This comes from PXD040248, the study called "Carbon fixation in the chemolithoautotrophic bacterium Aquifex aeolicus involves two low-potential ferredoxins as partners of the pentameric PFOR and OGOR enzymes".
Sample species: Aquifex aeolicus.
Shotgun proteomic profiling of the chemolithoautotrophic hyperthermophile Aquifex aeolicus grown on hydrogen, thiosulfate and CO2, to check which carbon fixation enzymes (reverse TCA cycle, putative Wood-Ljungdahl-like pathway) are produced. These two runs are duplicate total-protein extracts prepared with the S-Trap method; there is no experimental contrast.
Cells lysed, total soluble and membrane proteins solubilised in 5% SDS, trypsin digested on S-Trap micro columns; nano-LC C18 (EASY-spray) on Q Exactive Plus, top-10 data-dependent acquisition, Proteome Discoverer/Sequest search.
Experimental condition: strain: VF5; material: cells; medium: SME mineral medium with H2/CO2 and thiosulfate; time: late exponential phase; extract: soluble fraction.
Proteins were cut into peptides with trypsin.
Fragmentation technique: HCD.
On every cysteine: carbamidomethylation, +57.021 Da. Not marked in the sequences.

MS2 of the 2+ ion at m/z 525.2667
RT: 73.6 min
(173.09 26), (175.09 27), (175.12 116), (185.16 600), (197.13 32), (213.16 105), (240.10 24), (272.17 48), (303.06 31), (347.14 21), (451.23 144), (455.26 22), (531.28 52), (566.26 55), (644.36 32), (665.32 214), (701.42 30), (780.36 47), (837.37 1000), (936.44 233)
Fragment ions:
175.12  y1
451.23  y3
566.26  y4
665.32  y5
780.36  y6
837.37  y7
936.44  y8
213.16  b2
185.16  a2
Call: IVGDVDFER (confident, 99%)
Calculated mass: 1048.5189 Da
Precursor error: -0.1 ppm
Share of listed intensity explained: 88%
Bonds covered: 7 of 8
Protein's organism: Aquifex aeolicus
Stretches of unproven order: F7-E8